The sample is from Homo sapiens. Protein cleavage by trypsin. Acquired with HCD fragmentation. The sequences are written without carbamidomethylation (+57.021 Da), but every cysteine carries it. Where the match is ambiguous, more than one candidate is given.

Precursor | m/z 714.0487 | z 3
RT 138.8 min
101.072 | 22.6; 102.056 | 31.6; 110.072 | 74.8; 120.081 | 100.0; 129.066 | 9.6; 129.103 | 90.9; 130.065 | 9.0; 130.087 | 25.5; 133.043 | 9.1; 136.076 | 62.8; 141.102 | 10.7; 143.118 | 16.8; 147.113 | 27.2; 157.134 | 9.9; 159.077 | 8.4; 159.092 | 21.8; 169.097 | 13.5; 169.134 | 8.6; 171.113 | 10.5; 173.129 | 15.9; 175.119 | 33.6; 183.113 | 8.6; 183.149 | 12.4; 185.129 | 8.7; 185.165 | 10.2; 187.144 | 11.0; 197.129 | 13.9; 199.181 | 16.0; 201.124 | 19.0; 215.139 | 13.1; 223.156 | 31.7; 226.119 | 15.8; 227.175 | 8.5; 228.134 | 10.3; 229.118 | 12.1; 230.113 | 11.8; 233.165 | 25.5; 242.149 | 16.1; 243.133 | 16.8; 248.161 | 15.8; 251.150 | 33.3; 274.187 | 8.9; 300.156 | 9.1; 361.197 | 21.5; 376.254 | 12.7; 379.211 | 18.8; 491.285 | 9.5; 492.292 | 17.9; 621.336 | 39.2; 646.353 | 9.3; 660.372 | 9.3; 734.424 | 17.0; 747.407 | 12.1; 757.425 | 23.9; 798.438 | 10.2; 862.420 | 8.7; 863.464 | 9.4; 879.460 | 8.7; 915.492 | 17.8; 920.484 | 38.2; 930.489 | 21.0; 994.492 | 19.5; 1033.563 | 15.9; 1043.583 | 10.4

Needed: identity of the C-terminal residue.
K = lysine.

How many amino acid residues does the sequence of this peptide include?
18 residues.

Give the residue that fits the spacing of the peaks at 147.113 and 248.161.
The gap is 101.048, which matches threonine (T), residue mass 101.048.

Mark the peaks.
- 101.072: Imm-Q
- 102.056: Imm-E
- 110.072: Imm-H
- 129.103: y1-H2O
- 130.087: y1-NH3
- 147.113: y1
- 223.156: a2
- 248.161: y2
- 251.150: b2
- 300.156: internal IEG
- 361.197: b3-H2O
- 376.254: y3
- 379.211: b3
- 491.285: y4
- 492.292: b4
- 621.336: b5
- 734.424: b6
- 863.464: b7
- 879.460: y7
- 920.484: b8
- 930.489: y8-CH4SO
- 994.492: y8
- 1033.563: b9

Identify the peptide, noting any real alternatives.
{"HLQIEIEGLIDQM[+15.9949]IDKTK": 0.99}

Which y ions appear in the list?
y1, y2, y3, y4, y7 and y8.

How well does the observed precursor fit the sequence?
Theoretical m/z 714.0488; mass error -0.1 ppm.

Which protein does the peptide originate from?
Protein diaphanous homolog 1 (DIAPH1, O60610), residues 456 to 473.